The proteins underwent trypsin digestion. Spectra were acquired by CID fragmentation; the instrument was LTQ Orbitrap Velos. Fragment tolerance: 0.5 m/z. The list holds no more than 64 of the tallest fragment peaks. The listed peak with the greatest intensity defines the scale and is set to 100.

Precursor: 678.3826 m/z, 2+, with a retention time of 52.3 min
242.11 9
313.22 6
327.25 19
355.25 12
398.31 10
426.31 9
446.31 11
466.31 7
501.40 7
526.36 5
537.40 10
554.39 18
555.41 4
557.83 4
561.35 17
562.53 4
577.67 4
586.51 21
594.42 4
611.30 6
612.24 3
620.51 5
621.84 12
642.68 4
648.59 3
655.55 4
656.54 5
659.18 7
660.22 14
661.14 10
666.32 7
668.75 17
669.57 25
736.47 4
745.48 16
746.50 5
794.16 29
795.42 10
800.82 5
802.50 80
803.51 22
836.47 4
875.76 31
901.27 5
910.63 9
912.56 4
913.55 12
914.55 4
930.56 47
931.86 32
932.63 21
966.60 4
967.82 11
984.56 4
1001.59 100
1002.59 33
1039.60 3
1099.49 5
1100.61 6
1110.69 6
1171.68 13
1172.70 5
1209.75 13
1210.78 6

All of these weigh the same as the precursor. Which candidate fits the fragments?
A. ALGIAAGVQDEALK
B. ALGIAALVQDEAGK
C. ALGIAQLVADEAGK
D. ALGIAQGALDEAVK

ALGIAQGALDEAVK, candidate D.

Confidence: 99%
Peak labels:
mz,ion
446.31,y4
561.35,y5
745.48,y7
802.50,y8
930.56,y9
1001.59,y10
501.40,y10^2+
557.83,y11^2+
1171.68,y12
586.51,y12^2+
242.11,b3
355.25,b4
426.31,b5
554.39,b6
611.30,b7
795.42,b9
910.63,b10
1039.60,b11
1110.69,b12
1209.75,b13
912.56,y9-H2O
913.55,y9-NH3
984.56,y10-NH3
537.40,b6-NH3
594.42,b7-NH3
327.25,a4
398.31,a5
526.36,a6
669.57,parent-H2O^2+
555.41,b6 isotope
562.53,y5 isotope
746.50,y7 isotope
803.51,y8 isotope
914.55,y9-NH3 isotope
1002.59,y10 isotope
1172.70,y12 isotope
1210.78,b13 isotope